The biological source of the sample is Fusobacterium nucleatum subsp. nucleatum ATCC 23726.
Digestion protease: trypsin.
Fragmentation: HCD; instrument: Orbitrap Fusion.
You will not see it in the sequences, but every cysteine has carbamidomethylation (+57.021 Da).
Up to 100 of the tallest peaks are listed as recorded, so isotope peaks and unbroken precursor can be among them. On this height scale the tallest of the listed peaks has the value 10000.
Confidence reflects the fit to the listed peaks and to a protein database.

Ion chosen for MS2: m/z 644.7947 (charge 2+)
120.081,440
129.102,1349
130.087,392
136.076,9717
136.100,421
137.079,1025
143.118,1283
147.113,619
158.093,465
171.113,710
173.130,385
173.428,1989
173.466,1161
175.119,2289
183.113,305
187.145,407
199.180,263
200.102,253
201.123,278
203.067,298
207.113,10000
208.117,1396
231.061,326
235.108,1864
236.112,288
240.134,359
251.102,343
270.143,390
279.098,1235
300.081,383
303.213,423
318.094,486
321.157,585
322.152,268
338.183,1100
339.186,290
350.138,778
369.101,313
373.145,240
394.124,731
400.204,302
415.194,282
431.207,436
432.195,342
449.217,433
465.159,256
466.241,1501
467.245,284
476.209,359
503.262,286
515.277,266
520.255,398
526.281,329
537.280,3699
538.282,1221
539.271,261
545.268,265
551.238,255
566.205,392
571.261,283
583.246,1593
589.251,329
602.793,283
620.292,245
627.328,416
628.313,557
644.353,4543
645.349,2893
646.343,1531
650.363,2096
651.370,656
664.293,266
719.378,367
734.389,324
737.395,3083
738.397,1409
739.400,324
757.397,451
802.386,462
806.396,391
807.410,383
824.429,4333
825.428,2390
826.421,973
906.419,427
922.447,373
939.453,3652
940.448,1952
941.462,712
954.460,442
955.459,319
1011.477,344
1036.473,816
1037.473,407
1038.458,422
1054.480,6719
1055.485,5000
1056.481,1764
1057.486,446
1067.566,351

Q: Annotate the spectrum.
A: 136.076 -> imm Y, 137.079 -> imm Y iso1, 158.093 -> y1-17, 173.130 -> int. SL-28, 175.119 -> y1, 183.113 -> int. SL-18, 200.102 -> int. AQ, 201.123 -> int. SL, 203.067 -> int. DS, 207.113 -> a2, 208.117 -> a2 iso1, 231.061 -> int. DD, 235.108 -> b2, 236.112 -> b2 iso1, 251.102 -> int. YD-28, 279.098 -> int. YD, 300.081 -> int. DDS-18, 318.094 -> int. DDS, 321.157 -> y2-17, 338.183 -> y2, 339.186 -> y2 iso1, 350.138 -> b3, 394.124 -> int. YDD, 449.217 -> y3-17, 465.159 -> b4, 466.241 -> y3, 467.245 -> y3 iso1, 520.255 -> y4-17, 537.280 -> y4, 538.282 -> y4 iso1, 650.363 -> y5, 651.370 -> y5 iso1, 719.378 -> y6-18, 737.395 -> y6, 738.397 -> y6 iso1, 739.400 -> y6 iso2, 824.429 -> y7, 825.428 -> y7 iso1, 939.453 -> y8, 1036.473 -> y9-18, 1037.473 -> y9-18 iso1, 1054.480 -> y9, 1055.485 -> y9 iso1, 1056.481 -> y9 iso2, 1057.486 -> y9 iso3

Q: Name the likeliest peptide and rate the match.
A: AYDDSSLAQYR (secure, 99%)

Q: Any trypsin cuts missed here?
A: No missed sites.